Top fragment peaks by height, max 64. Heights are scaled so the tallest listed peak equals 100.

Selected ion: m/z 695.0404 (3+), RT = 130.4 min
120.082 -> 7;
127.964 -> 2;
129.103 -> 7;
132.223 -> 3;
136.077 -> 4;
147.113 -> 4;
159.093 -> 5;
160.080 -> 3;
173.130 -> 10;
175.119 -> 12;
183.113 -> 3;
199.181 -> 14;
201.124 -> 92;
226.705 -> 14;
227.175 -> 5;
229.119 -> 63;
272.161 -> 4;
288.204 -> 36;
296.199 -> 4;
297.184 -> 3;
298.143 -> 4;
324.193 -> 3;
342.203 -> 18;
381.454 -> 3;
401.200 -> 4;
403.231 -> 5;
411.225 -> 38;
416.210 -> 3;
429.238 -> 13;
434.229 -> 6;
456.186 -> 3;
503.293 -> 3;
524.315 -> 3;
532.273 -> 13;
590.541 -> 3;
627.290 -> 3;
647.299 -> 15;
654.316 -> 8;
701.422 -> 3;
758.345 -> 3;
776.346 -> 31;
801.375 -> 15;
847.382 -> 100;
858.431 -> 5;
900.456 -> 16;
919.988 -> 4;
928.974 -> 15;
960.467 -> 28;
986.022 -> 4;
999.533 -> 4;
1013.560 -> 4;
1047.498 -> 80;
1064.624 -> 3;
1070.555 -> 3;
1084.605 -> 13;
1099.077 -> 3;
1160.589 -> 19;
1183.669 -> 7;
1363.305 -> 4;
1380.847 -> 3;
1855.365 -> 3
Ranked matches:
1) IISSDRDLLAVVFYGTE(+57.02)K (35%)
Neutral mass: 2082.099 Da
Fragment matches: 900.456 y(7) | 801.375 y(6) | 928.974 y(16)++ | 199.181 a(2) | 1084.605 b(10) | 654.316 y(5) | 120.082 imm. F | 1183.669 b(11) | 129.103 y(1)-H2O | 434.229 y(3) | 227.175 b(2) | 136.077 imm. Y | 1013.560 b(9) | 999.533 y(8) | 147.113 y(1) | 296.199 b(3)-H2O | 401.200 y(6)++ | 1070.555 y(9) | 416.210 y(3)-H2O

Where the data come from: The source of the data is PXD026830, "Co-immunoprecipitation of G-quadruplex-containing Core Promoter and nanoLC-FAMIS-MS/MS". The sample originates from Homo sapiens. Recorded for this sample: strain: HEK293T; material: nuclear extract; extract: pull-down with biotinylated G4-containing core promoter DNA; treatment: vehicle (DMSO). The protein sample was treated with trypsin for digestion. Acquisition: HCD on Orbitrap Exploris 480.